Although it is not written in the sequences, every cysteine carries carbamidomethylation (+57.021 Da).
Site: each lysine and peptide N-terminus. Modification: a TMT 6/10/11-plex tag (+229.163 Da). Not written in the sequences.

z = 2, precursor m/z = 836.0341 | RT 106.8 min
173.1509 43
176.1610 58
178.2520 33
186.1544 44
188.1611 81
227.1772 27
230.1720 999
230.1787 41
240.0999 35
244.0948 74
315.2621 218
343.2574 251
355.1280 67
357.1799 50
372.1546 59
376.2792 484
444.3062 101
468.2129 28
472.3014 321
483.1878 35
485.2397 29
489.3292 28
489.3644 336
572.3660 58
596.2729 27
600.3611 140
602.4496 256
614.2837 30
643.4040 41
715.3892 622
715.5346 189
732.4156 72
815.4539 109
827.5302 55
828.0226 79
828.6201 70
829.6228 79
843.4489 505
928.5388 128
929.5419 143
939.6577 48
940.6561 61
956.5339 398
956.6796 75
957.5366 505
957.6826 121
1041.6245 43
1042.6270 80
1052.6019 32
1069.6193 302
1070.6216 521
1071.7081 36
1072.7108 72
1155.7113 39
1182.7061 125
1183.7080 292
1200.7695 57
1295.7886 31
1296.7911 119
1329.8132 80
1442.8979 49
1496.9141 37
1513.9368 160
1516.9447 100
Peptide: LEQDQLLLLK
Match probability: 99%
Theoretical neutral mass: 1670.0384 Da | Share of listed intensity explained: 66% | Bond coverage: 9 of 9 | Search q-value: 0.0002 | From protein: Methyl-accepting chemotaxis sensory transducer (Dhaf_4393, B8FVJ6) | Organism: Desulfitobacterium hafniense
Peak annotations: 376.2792: y1, 489.3644: y2, 602.4496: y3, 715.5346: y4, 828.6201: y5, 956.6796: y6, 1071.7081: y7, 343.2574: b1, 472.3014: b2, 600.3611: b3, 715.3892: b4, 843.4489: b5, 956.5339: b6, 1069.6193: b7, 1182.7061: b8, 1295.7886: b9, 939.6577: y6-NH3, 1052.6019: b7-NH3, 315.2621: a1, 444.3062: a2, 572.3660: a3, 815.4539: a5, 928.5388: a6, 1041.6245: a7, 227.1772: internal LL, 244.0948: internal QD, 357.1799: internal DQL, 372.1546: internal QDQ, 485.2397: internal QDQL, 230.1720: tag ion, 929.5419: a6 13C

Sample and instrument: Source organism: Desulfitobacterium hafniense DCB-2. Sample details: strain: DCB-2; material: cells; extract: OFF-Gel peptide fraction; fraction: 01. The proteins were cleaved with trypsin. Mass spectrometer: Orbitrap Fusion Lumos. Fragmentation method: HCD.